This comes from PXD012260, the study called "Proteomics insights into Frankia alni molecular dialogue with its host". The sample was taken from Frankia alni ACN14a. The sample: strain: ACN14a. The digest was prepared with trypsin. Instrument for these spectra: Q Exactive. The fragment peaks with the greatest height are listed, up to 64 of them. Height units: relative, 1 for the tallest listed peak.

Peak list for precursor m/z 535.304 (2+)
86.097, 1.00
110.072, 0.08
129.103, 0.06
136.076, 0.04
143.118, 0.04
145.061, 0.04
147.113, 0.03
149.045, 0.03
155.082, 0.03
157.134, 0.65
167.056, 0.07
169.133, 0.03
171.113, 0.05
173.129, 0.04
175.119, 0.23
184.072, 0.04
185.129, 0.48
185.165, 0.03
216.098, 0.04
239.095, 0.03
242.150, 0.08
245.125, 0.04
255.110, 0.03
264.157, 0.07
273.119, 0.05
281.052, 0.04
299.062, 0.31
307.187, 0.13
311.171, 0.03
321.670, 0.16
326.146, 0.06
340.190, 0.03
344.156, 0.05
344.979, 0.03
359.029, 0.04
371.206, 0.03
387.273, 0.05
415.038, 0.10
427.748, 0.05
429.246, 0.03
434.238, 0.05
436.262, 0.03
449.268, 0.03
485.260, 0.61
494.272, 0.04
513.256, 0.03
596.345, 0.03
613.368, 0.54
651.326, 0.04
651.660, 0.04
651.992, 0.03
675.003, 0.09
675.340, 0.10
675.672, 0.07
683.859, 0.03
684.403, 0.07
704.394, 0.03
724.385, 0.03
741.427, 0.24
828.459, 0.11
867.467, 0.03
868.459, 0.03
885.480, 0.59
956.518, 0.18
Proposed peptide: LAGSGAPELVR
Reliability: 99%
PTMs: none | Formula: C46H80N14O15 | Monoisotopic mass: 1068.5928 Da | Bonds covered: 8 of 10 | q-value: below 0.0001 | Protein's organism: Frankia alni | Neutral mass: 1068.593 Da
Peak identities: 86.097 = immonium L/I; 157.134 = a2; 885.480 = y9; 613.368 = y5; 185.129 = b2; 741.427 = y7; 175.119 = y1; 956.518 = y10; 307.187 = y5²⁺; 828.459 = y8; 242.150 = b3; 684.403 = y6; 273.119 = internal-AGSG; 434.238 = y9-H2O²⁺; 387.273 = y3; 145.061 = internal-GS; 216.098 = internal-AGS; 596.345 = y5-NH3; 867.467 = y9-H2O; 340.190 = internal-PEL; 311.171 = b4-H2O; 868.459 = y9-NH3